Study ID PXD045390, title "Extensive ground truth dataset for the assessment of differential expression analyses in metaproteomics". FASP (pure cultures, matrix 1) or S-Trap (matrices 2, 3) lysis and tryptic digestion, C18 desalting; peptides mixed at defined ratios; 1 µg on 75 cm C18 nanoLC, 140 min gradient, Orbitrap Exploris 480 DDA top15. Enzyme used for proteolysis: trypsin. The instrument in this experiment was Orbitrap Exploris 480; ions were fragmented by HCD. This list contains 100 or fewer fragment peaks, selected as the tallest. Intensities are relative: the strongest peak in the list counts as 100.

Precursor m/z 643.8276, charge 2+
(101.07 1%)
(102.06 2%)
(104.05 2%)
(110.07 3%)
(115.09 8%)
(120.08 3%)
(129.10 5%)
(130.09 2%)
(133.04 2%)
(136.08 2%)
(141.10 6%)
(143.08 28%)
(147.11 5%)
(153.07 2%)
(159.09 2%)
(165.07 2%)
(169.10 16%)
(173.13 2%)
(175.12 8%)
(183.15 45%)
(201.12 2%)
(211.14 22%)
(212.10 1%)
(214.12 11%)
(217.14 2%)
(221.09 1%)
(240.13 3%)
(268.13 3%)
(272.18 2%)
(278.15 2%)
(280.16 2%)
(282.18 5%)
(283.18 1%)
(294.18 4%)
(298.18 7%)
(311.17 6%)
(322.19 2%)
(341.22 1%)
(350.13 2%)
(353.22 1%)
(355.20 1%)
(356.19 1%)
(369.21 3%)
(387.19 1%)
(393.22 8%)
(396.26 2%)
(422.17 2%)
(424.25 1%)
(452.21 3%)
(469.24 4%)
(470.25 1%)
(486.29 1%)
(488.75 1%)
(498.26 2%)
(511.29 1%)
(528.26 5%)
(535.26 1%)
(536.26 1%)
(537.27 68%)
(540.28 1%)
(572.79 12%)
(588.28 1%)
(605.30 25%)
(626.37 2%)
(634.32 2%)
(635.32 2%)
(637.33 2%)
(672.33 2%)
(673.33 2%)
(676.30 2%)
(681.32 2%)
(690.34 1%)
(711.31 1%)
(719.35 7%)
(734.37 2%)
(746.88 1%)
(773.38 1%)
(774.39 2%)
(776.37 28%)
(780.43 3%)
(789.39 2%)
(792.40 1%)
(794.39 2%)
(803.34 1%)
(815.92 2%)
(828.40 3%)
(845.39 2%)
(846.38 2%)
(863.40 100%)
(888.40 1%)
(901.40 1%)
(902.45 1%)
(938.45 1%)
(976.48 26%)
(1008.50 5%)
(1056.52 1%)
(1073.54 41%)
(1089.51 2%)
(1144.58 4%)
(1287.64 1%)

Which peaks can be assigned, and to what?
115.09,a2
120.08,imm. F
141.10,internal AP-28
143.08,b2
169.10,internal AP
173.13,internal IS-28
175.12,y1
183.15,internal PI-28
201.12,internal IS
211.14,internal PI
212.10,internal NP
214.12,b3
240.13,internal AAP
280.16,internal PIS-18
282.18,internal API
298.18,internal PIS
311.17,b4
322.19,y2
353.22,internal AAPI
355.20,internal PISG
369.21,internal APIS
393.22,y3
396.26,a5
424.25,b5
469.24,internal PISGN
488.75,y9^2
511.29,b6
528.26,y10-18^2
537.27,y10^2
572.79,y11^2
588.28,y5-17
605.30,y5
719.35,y6
776.37,y7
845.39,y8-18
863.40,y8
976.48,y9
1073.54,y10
1144.58,y11

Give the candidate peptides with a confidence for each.
AAAPISGNPDAFR
Estimated probability: 99%
Likely interfering peptide: SRDELATC[Carbamidomethyl]EASAVIC[Carbamidomethyl]DK/3 at m/z 642.30, with y1 147.11, y3 422.17, y4 535.26, y5 634.32, b6 672.33, b7 773.38, y7 792.40